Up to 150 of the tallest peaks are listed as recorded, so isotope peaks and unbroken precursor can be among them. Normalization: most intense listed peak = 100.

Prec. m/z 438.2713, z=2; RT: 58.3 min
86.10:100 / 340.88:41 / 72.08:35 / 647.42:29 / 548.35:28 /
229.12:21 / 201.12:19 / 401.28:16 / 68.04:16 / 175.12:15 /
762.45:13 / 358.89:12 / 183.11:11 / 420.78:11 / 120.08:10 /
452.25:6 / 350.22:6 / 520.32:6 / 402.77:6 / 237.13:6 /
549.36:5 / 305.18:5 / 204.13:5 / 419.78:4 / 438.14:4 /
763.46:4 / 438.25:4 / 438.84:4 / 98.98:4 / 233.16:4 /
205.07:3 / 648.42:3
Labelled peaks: y1 175.12, y3 401.28, y4 548.35, y5 647.42, y6 762.45, b2 229.12, a2 201.12, Imm-V 72.08, Imm-L/I 86.10, Imm-F 120.08, y4 isotope 549.36, y5 isotope 648.42
Best candidate: LDVFIIR
Estimated confidence: very strong, 99%
Modified residues: none
Theoretical neutral mass: 874.5276 Da
Matched intensity: 64%
Bond coverage: 5 of 6
Organism: Saccharomyces cerevisiae
Neutral mass: 874.528 Da

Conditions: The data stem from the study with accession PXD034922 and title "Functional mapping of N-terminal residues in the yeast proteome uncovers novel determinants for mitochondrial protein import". Organism: Saccharomyces cerevisiae. Experimental condition: strain: BY4741; material: cells; genotype: NAT3-protein A tagged; treatment: bait Nat3p (NatB); extract: IgG affinity purification of translating ribosomes (sel-TRAP). The proteins had been digested by trypsin. Acquired on Q Exactive with HCD.